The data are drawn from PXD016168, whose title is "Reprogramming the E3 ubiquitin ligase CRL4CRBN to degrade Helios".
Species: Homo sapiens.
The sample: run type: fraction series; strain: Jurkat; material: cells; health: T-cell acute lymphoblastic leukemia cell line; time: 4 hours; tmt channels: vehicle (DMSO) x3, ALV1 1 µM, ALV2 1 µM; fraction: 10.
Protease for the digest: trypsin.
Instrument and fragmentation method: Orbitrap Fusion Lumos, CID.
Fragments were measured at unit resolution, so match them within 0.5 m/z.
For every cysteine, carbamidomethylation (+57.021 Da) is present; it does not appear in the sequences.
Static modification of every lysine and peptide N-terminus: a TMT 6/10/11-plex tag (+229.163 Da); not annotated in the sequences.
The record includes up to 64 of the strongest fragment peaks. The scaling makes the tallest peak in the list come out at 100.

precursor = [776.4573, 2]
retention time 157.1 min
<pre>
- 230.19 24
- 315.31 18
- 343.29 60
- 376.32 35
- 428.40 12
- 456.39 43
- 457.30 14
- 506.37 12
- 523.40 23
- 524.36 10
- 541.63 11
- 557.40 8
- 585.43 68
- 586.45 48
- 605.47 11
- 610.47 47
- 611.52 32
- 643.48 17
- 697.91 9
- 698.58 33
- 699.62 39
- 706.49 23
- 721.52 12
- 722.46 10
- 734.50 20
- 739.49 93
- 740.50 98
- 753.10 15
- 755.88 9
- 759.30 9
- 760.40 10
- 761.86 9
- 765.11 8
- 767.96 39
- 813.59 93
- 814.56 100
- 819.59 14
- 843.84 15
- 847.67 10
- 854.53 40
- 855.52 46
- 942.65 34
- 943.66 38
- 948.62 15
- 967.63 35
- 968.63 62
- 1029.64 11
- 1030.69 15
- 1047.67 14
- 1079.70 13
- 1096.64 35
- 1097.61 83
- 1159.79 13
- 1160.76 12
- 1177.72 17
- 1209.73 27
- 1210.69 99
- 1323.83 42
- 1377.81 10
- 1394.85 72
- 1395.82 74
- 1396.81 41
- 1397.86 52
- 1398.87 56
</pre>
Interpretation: LIELDESFK (prob. 99%)
Mods: only the fixed ones
Molecular formula: C66[13C]8H120N12[15N]2O21
Calculated mass: 1550.8962 Da
Observed mass: 1550.900 Da
Order not shown by the fragments: none
Labelled peaks: y4 (739.49) | b5 (813.59) | b3 (585.43) | b1 (343.29) | y3 (610.47) | b2 (456.39) | y5 (854.53) | y1 (376.32) | y6 (967.63) | y7 (1096.64) | b6 (942.65) | b4 (698.58) | y8 (1209.73) | y2 (523.40) | a1 (315.31) | b2 13C (457.30) | y7-NH3 (1079.70) | a2 (428.40) | y4-H2O (721.52) | y2-NH3 (506.37) | y8++ (605.47) | b7 (1029.64) | y2 13C (524.36) | a3 (557.40)